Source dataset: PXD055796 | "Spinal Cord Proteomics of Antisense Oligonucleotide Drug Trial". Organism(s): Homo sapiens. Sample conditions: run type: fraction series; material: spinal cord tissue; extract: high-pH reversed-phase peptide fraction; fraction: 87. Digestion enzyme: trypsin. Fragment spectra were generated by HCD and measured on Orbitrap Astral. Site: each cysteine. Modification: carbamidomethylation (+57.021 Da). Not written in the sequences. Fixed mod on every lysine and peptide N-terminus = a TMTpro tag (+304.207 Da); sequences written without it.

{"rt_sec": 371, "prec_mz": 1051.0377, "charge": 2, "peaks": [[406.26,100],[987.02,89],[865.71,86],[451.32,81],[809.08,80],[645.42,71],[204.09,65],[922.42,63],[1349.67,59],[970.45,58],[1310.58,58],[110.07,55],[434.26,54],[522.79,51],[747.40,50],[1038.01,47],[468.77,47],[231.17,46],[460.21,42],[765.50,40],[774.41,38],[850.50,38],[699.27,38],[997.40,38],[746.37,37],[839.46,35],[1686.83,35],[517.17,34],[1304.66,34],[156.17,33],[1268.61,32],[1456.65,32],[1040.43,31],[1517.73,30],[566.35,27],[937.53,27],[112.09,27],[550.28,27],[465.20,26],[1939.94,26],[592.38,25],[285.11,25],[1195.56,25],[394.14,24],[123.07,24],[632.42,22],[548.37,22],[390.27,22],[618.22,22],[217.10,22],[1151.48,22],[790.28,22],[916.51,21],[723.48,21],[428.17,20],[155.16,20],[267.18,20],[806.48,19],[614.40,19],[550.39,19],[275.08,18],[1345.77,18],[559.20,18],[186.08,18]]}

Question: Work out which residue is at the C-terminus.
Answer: Lysine [K].

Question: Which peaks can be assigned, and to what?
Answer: 451.32: y1 +K, 548.37: y2 +P, 645.42: y3 +P, 406.26: b1 +T, 922.42: b6, 1456.65: b10

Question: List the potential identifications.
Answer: TPSCGDICNFPPK, very high, 99%

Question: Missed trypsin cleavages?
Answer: Missed cleavages: none.

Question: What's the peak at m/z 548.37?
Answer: The ion y2 gives the peak at m/z 548.37; it corresponds to the last 2 residues (PK), charge 1+.

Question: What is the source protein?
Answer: C4b-binding protein alpha chain (C4BPA, P04003), residues 419 to 431.